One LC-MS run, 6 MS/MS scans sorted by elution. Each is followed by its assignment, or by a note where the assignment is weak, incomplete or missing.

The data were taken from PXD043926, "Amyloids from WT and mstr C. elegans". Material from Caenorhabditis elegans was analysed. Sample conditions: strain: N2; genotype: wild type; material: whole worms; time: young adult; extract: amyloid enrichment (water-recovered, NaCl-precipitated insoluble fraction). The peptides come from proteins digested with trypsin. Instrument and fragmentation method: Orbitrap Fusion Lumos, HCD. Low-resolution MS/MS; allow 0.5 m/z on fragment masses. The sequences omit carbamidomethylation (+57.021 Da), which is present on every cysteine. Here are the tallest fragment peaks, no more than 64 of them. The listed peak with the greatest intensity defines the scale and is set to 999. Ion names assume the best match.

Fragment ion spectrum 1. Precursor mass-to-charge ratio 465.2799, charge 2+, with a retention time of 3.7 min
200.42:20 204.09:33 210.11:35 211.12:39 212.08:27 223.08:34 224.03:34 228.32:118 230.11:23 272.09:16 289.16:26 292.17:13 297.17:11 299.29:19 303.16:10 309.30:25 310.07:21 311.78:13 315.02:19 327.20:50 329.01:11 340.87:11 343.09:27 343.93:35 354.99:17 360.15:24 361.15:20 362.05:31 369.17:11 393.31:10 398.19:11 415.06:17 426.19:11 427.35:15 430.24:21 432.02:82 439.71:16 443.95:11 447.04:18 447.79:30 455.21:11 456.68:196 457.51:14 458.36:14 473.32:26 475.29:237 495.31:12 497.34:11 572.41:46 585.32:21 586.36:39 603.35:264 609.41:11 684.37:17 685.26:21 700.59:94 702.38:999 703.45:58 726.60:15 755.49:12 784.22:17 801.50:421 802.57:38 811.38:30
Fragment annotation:
y2 +NR	289.16
y4 +SV	475.29
y5 +Q	603.35
y6 +V	702.38
y7 +V	801.50
b3 +KVV	327.20
y5-H2O	585.32
y5-NH3	586.36
b2-H2O	210.11
b2-NH3	211.12
b3-H2O	309.30
b2 or b4 2+	228.32
y6 isotope	703.45
y7 isotope	802.57
Proposed peptide: KVVQSVNR
Match confidence: very strong, 98%
Alternative assignments: -

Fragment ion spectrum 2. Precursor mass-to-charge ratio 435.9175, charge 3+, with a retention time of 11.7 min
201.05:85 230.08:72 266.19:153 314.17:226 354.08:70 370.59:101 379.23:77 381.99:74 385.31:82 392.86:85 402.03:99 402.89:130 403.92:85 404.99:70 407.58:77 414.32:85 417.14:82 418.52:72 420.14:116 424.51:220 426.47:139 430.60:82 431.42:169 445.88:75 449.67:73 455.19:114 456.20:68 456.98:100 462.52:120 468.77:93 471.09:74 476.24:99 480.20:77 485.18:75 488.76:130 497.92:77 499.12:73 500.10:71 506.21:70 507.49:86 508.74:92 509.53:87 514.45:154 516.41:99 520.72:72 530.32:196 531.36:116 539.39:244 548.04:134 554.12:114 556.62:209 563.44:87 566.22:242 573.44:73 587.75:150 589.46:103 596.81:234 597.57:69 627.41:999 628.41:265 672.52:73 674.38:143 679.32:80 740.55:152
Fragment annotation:
y3 +KQR	431.42
y4 +V	530.32
y5 +P	627.41
y6 +L	740.55
y10 2+	556.62
b3 +GHA	266.19
b7	679.32
y3-NH3	414.32
b6 or b11 2+	566.22
y5 isotope	628.41
Proposed peptide: GHAATQLPVKQR
Match confidence: strong, 95%
Alternative assignments: -

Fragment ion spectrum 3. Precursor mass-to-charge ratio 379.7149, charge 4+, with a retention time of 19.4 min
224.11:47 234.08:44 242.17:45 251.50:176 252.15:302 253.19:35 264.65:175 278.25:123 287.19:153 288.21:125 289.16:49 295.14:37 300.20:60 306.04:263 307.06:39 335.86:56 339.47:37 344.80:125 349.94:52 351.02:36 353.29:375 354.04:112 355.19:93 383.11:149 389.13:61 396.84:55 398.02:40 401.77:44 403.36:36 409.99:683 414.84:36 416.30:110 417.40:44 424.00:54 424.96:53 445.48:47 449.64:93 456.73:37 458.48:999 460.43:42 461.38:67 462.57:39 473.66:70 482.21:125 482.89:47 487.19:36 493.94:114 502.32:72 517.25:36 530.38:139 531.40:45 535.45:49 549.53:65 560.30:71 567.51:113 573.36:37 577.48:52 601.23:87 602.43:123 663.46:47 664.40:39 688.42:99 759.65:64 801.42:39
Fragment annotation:
y4	577.48
y5 2+ +K	353.29
y6 2+ +L	409.99
y7 2+ +P	458.48
y7 3+	306.04
y8 2+ +A	493.94
y9 2+ +F	567.51
b3 +GGH	252.15
b4 +M	383.11
b5 +F	530.38
b6 +A	601.23
y5-NH3	688.42
a3	224.11
b5 isotope	531.40
Proposed peptide: GGHMFAPLKVFRR
Match confidence: very strong, 98%
Alternative assignments: -

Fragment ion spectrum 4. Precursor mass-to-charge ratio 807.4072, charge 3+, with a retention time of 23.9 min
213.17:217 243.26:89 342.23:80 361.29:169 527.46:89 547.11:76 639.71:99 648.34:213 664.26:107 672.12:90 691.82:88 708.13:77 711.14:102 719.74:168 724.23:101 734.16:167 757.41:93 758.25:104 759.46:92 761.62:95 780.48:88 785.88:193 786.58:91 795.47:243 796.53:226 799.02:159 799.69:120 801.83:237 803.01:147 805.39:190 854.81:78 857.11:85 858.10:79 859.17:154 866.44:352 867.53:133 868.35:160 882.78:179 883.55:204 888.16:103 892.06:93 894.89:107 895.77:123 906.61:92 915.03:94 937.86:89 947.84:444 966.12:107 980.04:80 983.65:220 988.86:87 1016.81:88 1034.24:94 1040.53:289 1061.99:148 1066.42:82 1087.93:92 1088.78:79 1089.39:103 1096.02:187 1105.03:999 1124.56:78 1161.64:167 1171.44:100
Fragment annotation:
y3 +GER	361.29
y5 +AD	547.11
y6 +T	648.34
y8 +AF	866.44
y10 +TV	1066.42
y16 2+	854.81
y18 2+ +EG	947.84
b2 +VI	213.17
b3 +E	342.23
b5 +NA	527.46
b18 2+	937.86
y7 or b8-NH3	795.47
y8 isotope	867.53
Proposed peptide: VIENAEGVRTTPSTVAFTADGER
Match confidence: very strong, 99%
Alternative assignments: -

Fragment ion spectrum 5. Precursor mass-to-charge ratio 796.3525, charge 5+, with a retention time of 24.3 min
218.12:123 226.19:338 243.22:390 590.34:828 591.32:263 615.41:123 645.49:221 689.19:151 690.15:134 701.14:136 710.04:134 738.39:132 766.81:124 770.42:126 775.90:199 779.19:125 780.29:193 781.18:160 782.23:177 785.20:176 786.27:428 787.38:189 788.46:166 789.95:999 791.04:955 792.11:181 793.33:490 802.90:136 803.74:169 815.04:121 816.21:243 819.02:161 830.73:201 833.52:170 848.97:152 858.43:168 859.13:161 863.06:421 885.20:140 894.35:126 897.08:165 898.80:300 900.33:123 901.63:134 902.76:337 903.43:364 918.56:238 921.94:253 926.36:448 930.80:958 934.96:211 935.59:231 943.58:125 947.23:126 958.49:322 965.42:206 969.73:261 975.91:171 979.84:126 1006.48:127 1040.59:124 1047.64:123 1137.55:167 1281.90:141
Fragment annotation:
y2 +AK	218.12
y5 +PKF	590.34
y8 +NTI	918.56
y9 +E	1047.64
y11 2+ +NQ	645.49
y19 2+	1137.55
b2 +NQ	243.22
b20 3+	830.73
b2-NH3	226.19
b8-H2O	900.33
y12 2+ or y18-H2O 3+	710.04
y5 isotope	591.32
Proposed peptide: NQQCGLCGHYDNEKETEFYDAENQENTIPKFAK
Match confidence: strong, 90%
Alternative assignments: -

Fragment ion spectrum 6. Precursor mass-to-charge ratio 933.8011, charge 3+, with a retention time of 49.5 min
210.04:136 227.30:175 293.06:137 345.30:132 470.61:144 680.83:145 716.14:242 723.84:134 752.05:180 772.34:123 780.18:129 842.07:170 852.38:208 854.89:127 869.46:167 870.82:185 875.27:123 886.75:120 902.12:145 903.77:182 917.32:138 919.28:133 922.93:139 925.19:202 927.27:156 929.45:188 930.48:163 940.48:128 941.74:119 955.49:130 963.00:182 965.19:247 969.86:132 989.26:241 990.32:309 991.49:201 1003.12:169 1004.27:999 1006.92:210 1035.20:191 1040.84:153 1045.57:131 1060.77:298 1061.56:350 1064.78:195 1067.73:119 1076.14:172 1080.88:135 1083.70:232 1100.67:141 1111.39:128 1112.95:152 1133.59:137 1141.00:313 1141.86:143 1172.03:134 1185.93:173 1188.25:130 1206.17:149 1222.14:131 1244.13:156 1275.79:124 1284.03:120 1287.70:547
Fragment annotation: nothing assigned
Proposed peptide: unidentified